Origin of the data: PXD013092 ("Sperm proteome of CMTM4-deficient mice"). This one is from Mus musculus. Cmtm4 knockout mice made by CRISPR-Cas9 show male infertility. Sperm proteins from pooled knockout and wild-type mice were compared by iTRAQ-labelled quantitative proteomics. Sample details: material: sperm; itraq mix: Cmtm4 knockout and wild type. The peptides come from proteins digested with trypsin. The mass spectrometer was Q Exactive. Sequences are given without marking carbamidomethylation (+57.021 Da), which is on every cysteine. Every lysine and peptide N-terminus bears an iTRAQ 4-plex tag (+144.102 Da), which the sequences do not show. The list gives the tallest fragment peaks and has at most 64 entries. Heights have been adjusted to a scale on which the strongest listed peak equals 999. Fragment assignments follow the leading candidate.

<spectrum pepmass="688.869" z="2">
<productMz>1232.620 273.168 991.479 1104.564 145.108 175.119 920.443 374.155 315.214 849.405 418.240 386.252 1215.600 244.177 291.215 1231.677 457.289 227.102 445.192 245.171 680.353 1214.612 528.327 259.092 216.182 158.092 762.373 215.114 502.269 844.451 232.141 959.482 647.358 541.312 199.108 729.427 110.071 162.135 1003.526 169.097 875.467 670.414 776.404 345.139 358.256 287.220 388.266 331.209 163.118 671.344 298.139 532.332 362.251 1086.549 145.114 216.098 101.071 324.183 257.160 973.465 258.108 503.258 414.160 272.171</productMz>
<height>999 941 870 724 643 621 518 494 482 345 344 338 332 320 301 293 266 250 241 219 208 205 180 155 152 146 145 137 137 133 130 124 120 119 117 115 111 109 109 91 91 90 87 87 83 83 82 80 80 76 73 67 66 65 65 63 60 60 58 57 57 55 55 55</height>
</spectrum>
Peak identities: 175.119 (y1 +R); 232.141 (y2 +G); 331.209 (y3 +V); 418.240 (y4 +S); 762.373 (y7 +SQE); 849.405 (y8 +S); 920.443 (y9 +A); 991.479 (y10 +A); 1104.564 (y11 +I); 273.168 (b1 +Q); 386.252 (b2 +I); 457.289 (b3 +A); 528.327 (b4 +A); 158.092 (y1-NH3); 215.114 (y2-NH3); 973.465 (y10-H2O); 1086.549 (y11-H2O); 245.171 (a1); 358.256 (a2); 680.353 (precursor-NH3^2); 216.098 (internal SQ); 258.108 (internal QE); 345.139 (internal SQE); 101.071 (imm Q); 145.108 (intact tag)
Hits:
* QIAASSQESVGR (prob. 0.99)
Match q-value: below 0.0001 | Taxon: Mus musculus | Observed mass: 1375.723 Da | Residues the ladder does not order: S6-E8